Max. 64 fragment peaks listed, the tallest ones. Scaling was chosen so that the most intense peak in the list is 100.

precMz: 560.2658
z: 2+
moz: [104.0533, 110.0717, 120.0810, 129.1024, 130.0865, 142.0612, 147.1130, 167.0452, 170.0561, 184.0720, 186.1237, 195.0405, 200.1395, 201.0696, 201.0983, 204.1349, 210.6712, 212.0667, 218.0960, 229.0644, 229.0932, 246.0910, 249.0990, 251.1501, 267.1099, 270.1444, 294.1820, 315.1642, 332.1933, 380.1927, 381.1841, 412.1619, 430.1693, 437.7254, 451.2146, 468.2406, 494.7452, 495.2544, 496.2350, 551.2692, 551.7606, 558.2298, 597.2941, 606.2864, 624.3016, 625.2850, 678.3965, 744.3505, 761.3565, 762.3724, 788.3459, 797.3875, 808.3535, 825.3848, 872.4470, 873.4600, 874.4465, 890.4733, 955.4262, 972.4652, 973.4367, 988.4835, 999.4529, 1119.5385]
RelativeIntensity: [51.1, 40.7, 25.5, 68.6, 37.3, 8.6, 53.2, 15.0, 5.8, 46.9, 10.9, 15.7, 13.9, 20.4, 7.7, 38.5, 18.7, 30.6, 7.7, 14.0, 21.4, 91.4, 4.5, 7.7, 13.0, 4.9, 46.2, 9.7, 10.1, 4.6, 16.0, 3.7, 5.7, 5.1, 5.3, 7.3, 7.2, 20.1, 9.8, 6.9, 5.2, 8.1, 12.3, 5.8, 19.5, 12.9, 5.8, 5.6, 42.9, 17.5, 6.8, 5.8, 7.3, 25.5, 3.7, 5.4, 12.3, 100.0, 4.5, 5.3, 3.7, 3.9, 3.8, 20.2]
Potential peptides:
- MNIHEYQGK - 99%
PTMs: none; Precursor error: -0.7 ppm; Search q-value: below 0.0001; From protein: Succinate--CoA ligase [ADP-forming] subunit beta (sucC, P80886); Location: 1-9; Observed mass: 1118.517 Da
Fragment assignments: 104.05: Imm-M, 110.07: Imm-H, 129.10: y1-H2O, 130.09: y1-NH3, 147.11: y1, 186.12: y2-H2O, 204.13: y2, 218.10: a2, 229.06: b2-NH3, 246.09: b2, 249.10: internal-HE-H2O, 251.15: internal-IH, 267.11: internal-HE, 315.16: y3-NH3, 332.19: y3, 380.19: internal-IHE, 381.18: y6++, 437.73: y7++, 468.24: a4, 494.75: y8++, 495.25: y4, 496.24: b4, 551.27: prec-H2O++, 551.76: prec-NH3++, 558.23: internal-HEYQ, 606.29: y5-H2O, 624.30: y5, 625.29: b5, 761.36: y6, 788.35: b6, 874.45: y7, 955.43: b8-H2O, 973.44: b8, 988.48: y8

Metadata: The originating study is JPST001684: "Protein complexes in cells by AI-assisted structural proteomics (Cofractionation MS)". Species: Bacillus subtilis subsp. subtilis str. 168. The protease here was trypsin. Spectrometer: Q Exactive.